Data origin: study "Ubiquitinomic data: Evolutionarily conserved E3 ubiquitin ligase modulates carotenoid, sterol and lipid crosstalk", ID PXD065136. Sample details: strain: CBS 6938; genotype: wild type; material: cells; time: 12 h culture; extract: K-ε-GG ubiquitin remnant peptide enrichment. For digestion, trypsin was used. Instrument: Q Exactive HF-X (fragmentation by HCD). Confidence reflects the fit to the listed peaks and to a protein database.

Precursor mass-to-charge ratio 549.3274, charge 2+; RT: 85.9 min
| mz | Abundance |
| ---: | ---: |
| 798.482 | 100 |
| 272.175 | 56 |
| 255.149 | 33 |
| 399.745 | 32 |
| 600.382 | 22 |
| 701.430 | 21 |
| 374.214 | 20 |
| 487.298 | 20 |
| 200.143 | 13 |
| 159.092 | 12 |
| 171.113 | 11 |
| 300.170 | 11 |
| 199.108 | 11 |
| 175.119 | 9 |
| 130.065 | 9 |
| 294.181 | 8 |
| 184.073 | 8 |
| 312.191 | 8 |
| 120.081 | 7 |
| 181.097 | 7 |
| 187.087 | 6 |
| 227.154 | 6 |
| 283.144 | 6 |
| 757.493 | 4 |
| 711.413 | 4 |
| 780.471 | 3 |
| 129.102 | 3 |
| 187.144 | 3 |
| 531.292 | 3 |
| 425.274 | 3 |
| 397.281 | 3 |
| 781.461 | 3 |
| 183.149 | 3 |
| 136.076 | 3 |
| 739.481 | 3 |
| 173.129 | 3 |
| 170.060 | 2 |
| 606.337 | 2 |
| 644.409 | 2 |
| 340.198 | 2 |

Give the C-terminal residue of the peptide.
R, that is, arginine.

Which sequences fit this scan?
WLPTLLGAAR
Confidence: 0.99

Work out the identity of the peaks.
798.48 [y8], 272.18 [a2], 399.75 [y8++], 600.38 [y6], 701.43 [y7], 374.21 [y4], 487.30 [y5], 159.09 [imm W], 171.11 [internal LG], 300.17 [b2], 199.11 [internal PT], 175.12 [y1], 294.18 [internal LPT-H2O], 312.19 [internal LPT], 181.10 [internal PT-H2O], 780.47 [y8-H2O], 425.27 [internal LPTL], 781.46 [b7]